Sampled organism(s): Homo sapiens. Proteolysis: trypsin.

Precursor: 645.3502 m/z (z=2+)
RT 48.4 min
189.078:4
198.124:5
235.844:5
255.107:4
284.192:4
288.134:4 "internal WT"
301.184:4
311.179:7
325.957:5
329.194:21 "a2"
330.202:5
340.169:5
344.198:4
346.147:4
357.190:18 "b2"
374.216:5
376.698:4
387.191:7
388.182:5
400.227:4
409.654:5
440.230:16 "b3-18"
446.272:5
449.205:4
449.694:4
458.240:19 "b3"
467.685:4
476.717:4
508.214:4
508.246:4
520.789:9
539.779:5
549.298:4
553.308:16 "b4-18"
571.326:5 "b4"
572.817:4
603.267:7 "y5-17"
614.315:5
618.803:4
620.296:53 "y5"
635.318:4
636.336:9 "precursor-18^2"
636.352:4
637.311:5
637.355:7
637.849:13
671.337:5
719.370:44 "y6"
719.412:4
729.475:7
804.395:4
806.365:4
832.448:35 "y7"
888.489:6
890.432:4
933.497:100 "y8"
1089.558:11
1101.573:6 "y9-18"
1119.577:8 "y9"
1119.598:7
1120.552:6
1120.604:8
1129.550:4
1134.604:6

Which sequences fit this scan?
(cam)-LWTLVSEQTR (highly likely, 85%)

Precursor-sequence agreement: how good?
The m/z should be 645.3461 in theory, so the error is +6.4 ppm.

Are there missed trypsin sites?
Zero missed sites.